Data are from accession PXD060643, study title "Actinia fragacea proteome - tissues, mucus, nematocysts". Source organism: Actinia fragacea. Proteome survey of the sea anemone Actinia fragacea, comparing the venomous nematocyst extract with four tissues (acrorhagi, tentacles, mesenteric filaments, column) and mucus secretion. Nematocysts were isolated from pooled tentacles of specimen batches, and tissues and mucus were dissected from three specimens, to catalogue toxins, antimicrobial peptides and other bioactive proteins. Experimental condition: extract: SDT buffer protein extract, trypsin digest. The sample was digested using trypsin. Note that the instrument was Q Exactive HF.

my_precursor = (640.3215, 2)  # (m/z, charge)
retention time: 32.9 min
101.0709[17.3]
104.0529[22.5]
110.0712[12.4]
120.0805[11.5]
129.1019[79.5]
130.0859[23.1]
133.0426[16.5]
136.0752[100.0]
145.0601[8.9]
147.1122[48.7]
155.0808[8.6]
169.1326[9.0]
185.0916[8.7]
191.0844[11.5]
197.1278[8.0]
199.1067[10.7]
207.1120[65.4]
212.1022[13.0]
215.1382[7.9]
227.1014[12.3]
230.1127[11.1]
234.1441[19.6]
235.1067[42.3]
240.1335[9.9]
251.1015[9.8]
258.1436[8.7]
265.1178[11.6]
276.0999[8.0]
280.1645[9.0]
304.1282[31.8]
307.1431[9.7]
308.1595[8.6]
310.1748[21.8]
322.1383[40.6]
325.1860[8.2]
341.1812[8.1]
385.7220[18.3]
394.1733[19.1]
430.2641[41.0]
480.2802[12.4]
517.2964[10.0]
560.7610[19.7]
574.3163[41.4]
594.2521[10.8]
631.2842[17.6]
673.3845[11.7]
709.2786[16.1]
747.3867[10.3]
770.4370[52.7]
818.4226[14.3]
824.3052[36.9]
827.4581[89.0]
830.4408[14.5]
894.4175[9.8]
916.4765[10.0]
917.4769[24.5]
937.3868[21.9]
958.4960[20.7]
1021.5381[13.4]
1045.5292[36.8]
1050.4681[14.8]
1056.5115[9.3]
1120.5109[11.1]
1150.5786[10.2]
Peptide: AYSMGPVGSPVSK - confident
Modifications: none; Elemental formula: C56H90N14O18S; Precursor mass error: +0.5 ppm; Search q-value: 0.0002; Order not shown by the fragments: A1-Y2, P10-V11
Ion assignments: 104.05 [M immonium]; 129.10 [y1-H2O]; 130.09 [y1-NH3]; 136.08 [Y immonium]; 145.06 [int. GS]; 147.11 [y1]; 155.08 [int. GP]; 169.13 [int. PV-CO]; 185.09 [int. SP]; 197.13 [int. PV]; 207.11 [a2]; 234.14 [y2]; 235.11 [b2]; 251.10 [int. YS]; 276.10 [int. SMG]; 304.13 [b3-H2O]; 322.14 [b3]; 341.18 [int. PVGS]; 385.72 [y8++]; 430.26 [y4]; 517.30 [y5]; 574.32 [y6]; 673.38 [y7]; 770.44 [y8]; 827.46 [y9]; 958.50 [y10]; 1045.53 [y11]